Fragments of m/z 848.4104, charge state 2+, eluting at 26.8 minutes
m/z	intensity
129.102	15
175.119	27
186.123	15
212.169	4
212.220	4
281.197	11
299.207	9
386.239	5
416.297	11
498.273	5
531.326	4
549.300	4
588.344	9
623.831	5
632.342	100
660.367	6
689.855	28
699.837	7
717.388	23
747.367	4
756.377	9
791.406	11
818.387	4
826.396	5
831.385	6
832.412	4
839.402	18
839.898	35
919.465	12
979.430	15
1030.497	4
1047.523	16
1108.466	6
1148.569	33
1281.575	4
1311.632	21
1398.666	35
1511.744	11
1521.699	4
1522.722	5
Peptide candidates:
#1 AMDDKRFDEATQLR - firm
Molecular formula: C70H114N22O25S | Precursor mass error: +1.0 ppm | Cleavages seen: 7 of 13 | Source protein: ATP-dependent 6-phosphofructokinase, liver type (PFKL, P17858) | Residues: 361-374 | Taxon: Homo sapiens | Order taken from the database: A1-M2, K5-F7, A10-L13
Fragment ions: y1 +R 175.119, y5 588.344, y6 +E 717.388, y7 +D 832.412, y10^2 +KRF 632.342, y11^2 +D 689.855, y12^2 +D 747.367, b8 979.430, b9 +E 1108.466, b13 1521.699, y10-NH3^2 623.831, prec-H2O^2 839.402, prec-NH3^2 839.898
Probable second peptide in the scan: GKLSYTQQMEDLKR (2+, m/z 848.94): b2 186.123, b3 299.207, b4 386.239, y3 416.297, y4 531.326, b5 549.300, y5 660.367, y6 791.406, y7 919.465, y8 1047.523, y9 1148.569, b11 1281.575, y10 1311.632, y11 1398.666, y12 1511.744

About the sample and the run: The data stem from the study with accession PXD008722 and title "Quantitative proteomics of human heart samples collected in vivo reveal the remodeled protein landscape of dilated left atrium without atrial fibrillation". Material from Homo sapiens was analysed. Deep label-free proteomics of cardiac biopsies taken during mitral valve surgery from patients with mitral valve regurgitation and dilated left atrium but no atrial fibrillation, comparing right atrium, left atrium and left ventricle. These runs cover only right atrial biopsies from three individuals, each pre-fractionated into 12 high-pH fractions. The protease used was trypsin. The measurements used Q Exactive as the mass spectrometer and HCD for fragmentation.